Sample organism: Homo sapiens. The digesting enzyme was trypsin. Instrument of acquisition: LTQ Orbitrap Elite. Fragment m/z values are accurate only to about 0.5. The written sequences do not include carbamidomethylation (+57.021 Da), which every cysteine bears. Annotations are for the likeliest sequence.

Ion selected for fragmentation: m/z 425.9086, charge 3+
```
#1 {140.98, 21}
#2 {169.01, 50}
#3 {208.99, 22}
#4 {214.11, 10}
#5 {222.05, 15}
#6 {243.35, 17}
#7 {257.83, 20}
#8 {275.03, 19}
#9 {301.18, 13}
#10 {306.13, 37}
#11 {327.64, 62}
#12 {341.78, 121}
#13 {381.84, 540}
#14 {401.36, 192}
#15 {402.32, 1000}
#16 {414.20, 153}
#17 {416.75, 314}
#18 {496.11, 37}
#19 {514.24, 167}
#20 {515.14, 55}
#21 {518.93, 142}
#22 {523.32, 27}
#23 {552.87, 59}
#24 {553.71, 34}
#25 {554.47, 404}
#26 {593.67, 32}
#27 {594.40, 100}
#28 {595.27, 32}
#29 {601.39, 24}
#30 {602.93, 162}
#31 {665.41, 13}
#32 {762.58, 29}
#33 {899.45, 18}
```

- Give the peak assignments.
  523.32 (y5+), 594.40 (y6+ +A), 665.41 (y7+ +A), 762.58 (y8+ +P), 381.84 (y8++), 899.45 (y9+ +H), 554.47 (y11++ +AH), 602.93 (y12++ +P), 402.32 (y12+++), 169.01 (b2+ +AP), 514.24 (b5+ +AHH), 341.78 (b7++ +PA), 518.93 (y10++ or b11-H2O++), 515.14 (b5+ 13C), 595.27 (y6+ 13C)

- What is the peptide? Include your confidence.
  APAHHPAAISTAK[Label:2H(4)]
P(correct): 0.99

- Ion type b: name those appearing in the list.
  b2, b5 and b7.